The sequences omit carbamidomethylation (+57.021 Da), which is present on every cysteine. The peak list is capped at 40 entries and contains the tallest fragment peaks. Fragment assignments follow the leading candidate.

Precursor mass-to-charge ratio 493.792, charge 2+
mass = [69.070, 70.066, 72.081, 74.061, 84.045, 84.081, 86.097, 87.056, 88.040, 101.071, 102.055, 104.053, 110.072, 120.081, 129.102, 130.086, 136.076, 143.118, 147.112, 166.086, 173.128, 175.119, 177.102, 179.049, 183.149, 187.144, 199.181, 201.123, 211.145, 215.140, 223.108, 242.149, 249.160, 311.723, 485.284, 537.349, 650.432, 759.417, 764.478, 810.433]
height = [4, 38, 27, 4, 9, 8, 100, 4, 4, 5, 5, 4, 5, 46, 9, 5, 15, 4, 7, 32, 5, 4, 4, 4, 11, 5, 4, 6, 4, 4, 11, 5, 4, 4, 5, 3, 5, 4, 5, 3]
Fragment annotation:
y1 166.09
y2 223.11
b2 211.15
b5 537.35
b6 650.43
b7 764.48
y7-17 759.42
a2 183.15
parent-17^2+ 485.28
Imm-P 70.07
Imm-L/I 86.10
Imm-N 87.06
Imm-F 120.08
Match: PIRLGINGF 98%
Molecular formula: C46H75N13O11; Theoretical neutral mass: 985.5709 Da; Intensity explained: 62%; Bond coverage: 5 of 8; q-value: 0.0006; Cleavage: one end was not made by the enzyme

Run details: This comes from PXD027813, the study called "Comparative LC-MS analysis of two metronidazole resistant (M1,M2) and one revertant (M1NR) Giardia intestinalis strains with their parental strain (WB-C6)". The sample was obtained from Giardia lamblia ATCC 50803. Sample details: material: trophozoite cells; medium: TYI-S-33; strain: WB-C6; genotype: parental, metronidazole sensitive. Digestion was done with trypsin. Instrument and fragmentation method: Q Exactive Plus, HCD.